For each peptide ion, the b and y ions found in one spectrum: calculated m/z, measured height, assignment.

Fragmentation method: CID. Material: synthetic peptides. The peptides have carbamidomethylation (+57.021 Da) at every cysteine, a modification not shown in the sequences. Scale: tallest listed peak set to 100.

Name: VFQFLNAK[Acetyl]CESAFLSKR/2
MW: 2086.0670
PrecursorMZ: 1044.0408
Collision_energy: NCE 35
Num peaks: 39
375.203 3 b3
390.246 20 y3
469.259 6 y8²⁺
495.774 2 b8²⁺
503.330 11 y4
522.271 3 b4
549.274 12 y9²⁺
575.789 5 b9²⁺
634.327 10 y10²⁺
635.355 5 b5
640.311 7 b10²⁺
650.398 26 y5
719.345 2 b12²⁺
721.436 25 y6
726.867 25 y12²⁺
749.398 22 b6
783.409 10 y13²⁺
808.468 23 y7
820.435 17 b7
856.943 42 y14²⁺
892.937 16 b15²⁺
920.972 30 y15²⁺
937.510 31 y8
956.985 53 b16²⁺
990.541 39 b8
994.507 18 y16²⁺
1097.541 81 y9
1150.571 3 b9
1267.646 100 y10
1279.614 2 b10
1338.683 63 y11
1366.646 5 b11
1437.683 2 b12
1452.726 65 y12
1565.810 32 y13
1584.752 8 b13
1697.836 8 b14
1712.879 17 y14
1912.963 4 b16

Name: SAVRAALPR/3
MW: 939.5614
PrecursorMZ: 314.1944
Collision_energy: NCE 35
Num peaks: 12
159.076 12 b2
207.627 3 b4²⁺
258.145 1 b3
264.169 3 y5²⁺
272.172 12 y2
278.664 6 b6²⁺
335.206 3 b7²⁺
342.219 6 y6²⁺
385.256 6 y3
391.753 100 y7²⁺
427.272 14 y8²⁺
556.320 2 b6

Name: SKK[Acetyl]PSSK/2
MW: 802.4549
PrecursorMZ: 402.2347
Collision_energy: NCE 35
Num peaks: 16
147.113 10 y1
216.134 26 b2
234.145 8 y2
242.150 4 b4²⁺
285.666 4 b5²⁺
294.671 2 y5²⁺
321.177 7 y3
329.182 2 b6²⁺
358.719 19 y6²⁺
386.240 49 b3
418.230 60 y4
483.293 4 b4
570.325 14 b5
588.335 100 y5
657.357 9 b6
716.430 1 y6

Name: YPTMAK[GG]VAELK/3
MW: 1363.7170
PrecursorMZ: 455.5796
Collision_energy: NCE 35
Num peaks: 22
147.113 5 y1
260.197 36 y2
261.123 16 b2
280.176 3 y5²⁺
362.171 2 b3
389.239 21 y3
401.245 37 y6²⁺
403.697 42 b6²⁺
436.764 100 y7²⁺
460.277 15 y4
488.750 8 b8²⁺
493.212 6 b4
502.284 8 y8²⁺
552.808 35 y9²⁺
559.345 53 y5
564.249 24 b5
601.334 41 y10²⁺
609.813 4 b10²⁺
801.483 1 y6
806.387 6 b6
872.520 2 y7
905.455 1 b7

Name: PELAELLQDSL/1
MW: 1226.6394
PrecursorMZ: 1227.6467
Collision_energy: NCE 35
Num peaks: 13
411.224 6 b4
462.219 1 y4
540.266 19 b5
575.304 2 y5
653.350 36 b6
688.388 4 y6
766.435 43 b7
817.430 7 y7
888.467 3 y8
894.493 35 b8
1001.551 3 y9
1009.520 82 b9
1096.552 100 b10

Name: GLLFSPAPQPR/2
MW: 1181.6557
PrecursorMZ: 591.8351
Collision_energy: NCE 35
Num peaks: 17
272.172 8 y2
284.197 18 b3
333.190 3 y6²⁺
376.706 2 y7²⁺
431.265 13 b4
450.240 4 y8²⁺
497.283 19 y4
506.782 12 y9²⁺
518.297 53 b5
568.320 3 y5
615.350 2 b6
665.373 100 y6
686.387 10 b7
752.405 52 y7
899.473 28 y8
911.499 9 b9
1012.557 1 y9

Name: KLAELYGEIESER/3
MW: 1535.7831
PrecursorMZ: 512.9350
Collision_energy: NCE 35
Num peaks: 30
175.119 5 y1
242.186 3 b2
260.622 5 y4²⁺
304.162 9 y2
313.223 5 b3
317.164 37 y5²⁺
359.710 6 b6²⁺
381.685 4 y6²⁺
388.221 7 b7²⁺
391.194 58 y3
410.196 14 y7²⁺
442.266 13 b4
452.742 34 b8²⁺
491.727 11 y8²⁺
520.236 100 y4
548.269 5 y9²⁺
555.350 24 b5
573.806 30 b10²⁺
612.791 2 y10²⁺
617.322 10 b11²⁺
633.320 41 y5
648.309 3 y11²⁺
681.843 3 b12²⁺
704.851 2 y12²⁺
718.413 25 b6
762.363 5 y6
775.435 8 b7
819.384 11 y7
904.477 53 b8
1017.562 6 b9

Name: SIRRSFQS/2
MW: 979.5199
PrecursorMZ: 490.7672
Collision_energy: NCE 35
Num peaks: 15
201.123 2 b2
234.108 3 y2
257.166 2 b4²⁺
300.682 6 b5²⁺
357.224 6 b3
374.217 14 b6²⁺
381.177 2 y3
390.709 4 y6²⁺
438.246 52 b7²⁺
447.251 100 y7²⁺
468.209 7 y4
513.326 4 b4
600.358 2 b5
624.310 6 y5
747.426 3 b6

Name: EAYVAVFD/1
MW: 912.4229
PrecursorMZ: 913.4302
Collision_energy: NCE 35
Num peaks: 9
281.113 2 y2
364.150 2 b3
451.219 3 y4
463.219 4 b4
534.256 35 b5
550.287 4 y5
633.324 100 b6
713.350 5 y6
780.393 89 b7

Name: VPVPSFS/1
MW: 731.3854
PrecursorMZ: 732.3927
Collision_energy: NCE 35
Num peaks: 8
253.118 5 y2
296.197 2 b3
340.150 2 y3
437.203 100 y4
480.282 4 b5
536.271 13 y5
627.350 22 b6
633.324 11 y6

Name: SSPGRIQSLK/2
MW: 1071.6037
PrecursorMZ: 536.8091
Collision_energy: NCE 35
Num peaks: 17
175.071 2 b2
260.197 2 y2
329.146 1 b4
347.229 5 y3
407.214 1 b8²⁺
449.777 100 y8²⁺
463.756 2 b9²⁺
475.287 2 y4
485.247 2 b5
493.293 7 y9²⁺
588.372 2 y5
598.331 2 b6
726.389 9 b7
801.494 3 y7
813.421 3 b8
898.547 13 y8
926.505 17 b9

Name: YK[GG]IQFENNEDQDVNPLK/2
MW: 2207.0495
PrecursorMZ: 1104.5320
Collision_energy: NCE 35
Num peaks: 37
357.250 38 y3
406.208 30 b2
471.293 48 y4
519.293 64 b3
529.262 3 y9²⁺
570.361 42 y5
586.283 2 y10²⁺
643.305 1 y11²⁺
647.351 22 b4
685.388 27 y6
762.342 3 b11²⁺
781.360 2 y13²⁺
794.420 28 b5
813.446 49 y7
845.389 3 y14²⁺
901.931 6 y15²⁺
923.462 34 b6
926.411 4 b14²⁺
928.473 44 y8
974.937 5 b15²⁺
1023.000 11 y16²⁺
1031.479 12 b16²⁺
1037.505 17 b7
1057.516 30 y9
1151.548 11 b8
1171.559 45 y10
1280.591 16 b9
1285.602 84 y11
1395.618 34 b10
1414.645 79 y12
1523.676 13 b11
1561.713 100 y13
1638.703 24 b12
1689.771 51 y14
1737.771 34 b13
1802.856 76 y15
1851.814 41 b14

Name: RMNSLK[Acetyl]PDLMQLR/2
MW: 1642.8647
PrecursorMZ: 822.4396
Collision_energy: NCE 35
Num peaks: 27
288.203 1 y2
388.210 1 y6²⁺
402.192 1 b3
416.262 1 y3
489.224 2 b4
521.789 2 y8²⁺
547.302 2 y4
549.292 2 b9²⁺
578.331 1 y9²⁺
602.308 5 b5
614.812 3 b10²⁺
660.386 100 y5
735.384 2 b12²⁺
744.389 6 y12²⁺
772.413 28 b6
775.413 2 y6
869.466 1 b7
872.466 13 y7
984.493 100 b8
1042.571 5 y8
1097.577 7 b9
1155.655 3 y9
1228.618 7 b10
1242.688 3 y10
1356.730 10 y11
1469.760 8 b12
1487.771 5 y12